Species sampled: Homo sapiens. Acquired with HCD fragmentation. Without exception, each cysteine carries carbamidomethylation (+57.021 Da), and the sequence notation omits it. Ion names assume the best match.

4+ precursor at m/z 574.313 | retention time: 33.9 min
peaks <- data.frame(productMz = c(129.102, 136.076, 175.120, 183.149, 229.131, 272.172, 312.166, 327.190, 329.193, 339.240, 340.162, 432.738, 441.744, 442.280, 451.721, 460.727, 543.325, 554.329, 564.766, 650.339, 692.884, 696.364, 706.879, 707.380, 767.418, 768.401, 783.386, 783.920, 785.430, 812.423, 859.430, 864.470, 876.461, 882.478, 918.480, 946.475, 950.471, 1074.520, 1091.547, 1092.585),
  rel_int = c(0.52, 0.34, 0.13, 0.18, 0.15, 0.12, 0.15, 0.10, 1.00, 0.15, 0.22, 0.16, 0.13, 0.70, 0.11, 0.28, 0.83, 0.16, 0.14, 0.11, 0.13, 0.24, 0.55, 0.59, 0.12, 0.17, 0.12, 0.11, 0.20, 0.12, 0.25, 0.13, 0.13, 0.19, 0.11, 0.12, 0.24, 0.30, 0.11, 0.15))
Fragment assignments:
  175.120 y1+
  272.172 y2+
  329.193 y3+
  442.280 y4+
  543.325 y5+
  785.430 y8+
  882.478 y9+
  441.744 y9++
  339.240 b3+
  696.364 b7+
  859.430 b8+
  946.475 b9+
  1074.520 b11+
  650.339 b13++
  706.879 b14++
  783.920 b16++
  812.423 b17++
  876.461 b18++
  707.380 b22+++
  312.166 y3-NH3+
  327.190 y6-H2O++
  767.418 y8-H2O+
  768.401 y8-NH3+
  864.470 y9-H2O+
  432.738 y9-H2O++
  918.480 b19-NH3++
  340.162 int PGGQ
  136.076 imm(Y)
Top hit: KPLQGDGYSGAKPIPGGQTIGPR [99%]
Modifications: none; Molecular formula: C101H164N30O31; Share of listed intensity explained: 76%; From protein: E3 SUMO-protein ligase RanBP2 (RANBP2, P49792); Order taken from the database: K1-L3, Q4-G7, G10-A11, K12-P13